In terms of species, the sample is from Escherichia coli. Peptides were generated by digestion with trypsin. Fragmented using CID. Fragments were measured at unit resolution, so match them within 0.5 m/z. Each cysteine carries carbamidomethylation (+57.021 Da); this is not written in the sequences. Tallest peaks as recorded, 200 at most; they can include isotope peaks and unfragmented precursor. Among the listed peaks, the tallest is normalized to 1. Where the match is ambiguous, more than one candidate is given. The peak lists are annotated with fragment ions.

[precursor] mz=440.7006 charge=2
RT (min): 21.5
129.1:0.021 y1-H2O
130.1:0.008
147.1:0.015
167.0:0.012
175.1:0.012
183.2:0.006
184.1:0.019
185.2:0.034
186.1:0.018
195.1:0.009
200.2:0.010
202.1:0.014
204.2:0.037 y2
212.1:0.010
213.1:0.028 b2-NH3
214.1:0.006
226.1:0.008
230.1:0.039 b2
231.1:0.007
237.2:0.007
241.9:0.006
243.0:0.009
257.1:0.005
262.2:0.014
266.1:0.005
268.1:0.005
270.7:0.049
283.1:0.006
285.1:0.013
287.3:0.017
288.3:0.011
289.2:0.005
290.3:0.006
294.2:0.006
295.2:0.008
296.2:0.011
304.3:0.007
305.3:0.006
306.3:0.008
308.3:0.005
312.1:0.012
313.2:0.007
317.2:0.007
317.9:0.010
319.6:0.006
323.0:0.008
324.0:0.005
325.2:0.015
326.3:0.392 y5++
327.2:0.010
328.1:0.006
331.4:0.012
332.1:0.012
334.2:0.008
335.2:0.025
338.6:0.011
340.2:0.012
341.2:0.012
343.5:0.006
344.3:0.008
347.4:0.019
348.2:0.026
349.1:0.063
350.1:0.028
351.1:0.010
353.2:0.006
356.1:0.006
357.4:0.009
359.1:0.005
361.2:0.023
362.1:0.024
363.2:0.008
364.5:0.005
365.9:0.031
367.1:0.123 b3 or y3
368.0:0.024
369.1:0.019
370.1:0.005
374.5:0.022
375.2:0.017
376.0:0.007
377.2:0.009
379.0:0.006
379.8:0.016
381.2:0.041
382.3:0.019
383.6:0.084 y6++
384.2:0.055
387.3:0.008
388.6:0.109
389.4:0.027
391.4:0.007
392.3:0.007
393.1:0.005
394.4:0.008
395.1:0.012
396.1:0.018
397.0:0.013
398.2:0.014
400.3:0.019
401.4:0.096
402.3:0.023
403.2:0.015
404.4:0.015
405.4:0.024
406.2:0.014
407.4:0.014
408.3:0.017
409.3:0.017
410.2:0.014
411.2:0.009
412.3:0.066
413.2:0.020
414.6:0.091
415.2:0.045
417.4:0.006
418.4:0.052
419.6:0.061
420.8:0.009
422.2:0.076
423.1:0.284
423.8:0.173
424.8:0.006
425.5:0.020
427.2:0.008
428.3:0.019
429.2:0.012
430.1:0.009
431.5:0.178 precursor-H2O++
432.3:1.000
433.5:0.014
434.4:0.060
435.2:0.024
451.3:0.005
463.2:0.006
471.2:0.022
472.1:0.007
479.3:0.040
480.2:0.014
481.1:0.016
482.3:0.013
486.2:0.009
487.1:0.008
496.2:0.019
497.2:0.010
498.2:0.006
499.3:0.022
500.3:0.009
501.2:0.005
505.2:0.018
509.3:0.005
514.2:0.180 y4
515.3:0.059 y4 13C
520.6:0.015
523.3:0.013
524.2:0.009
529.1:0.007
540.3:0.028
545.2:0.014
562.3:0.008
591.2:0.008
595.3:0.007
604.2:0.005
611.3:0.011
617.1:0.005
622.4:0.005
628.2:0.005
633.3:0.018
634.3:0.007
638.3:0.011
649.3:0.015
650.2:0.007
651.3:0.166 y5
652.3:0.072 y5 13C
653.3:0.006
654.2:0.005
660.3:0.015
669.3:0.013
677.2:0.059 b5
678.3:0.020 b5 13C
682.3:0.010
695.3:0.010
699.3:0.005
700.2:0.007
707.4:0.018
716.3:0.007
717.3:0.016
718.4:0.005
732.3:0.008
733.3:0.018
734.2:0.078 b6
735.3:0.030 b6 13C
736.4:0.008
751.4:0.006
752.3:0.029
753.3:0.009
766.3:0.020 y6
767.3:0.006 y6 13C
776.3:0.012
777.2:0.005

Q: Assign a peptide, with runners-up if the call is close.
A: NDHFYGK [99%]

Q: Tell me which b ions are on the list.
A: b2, b5 and b6.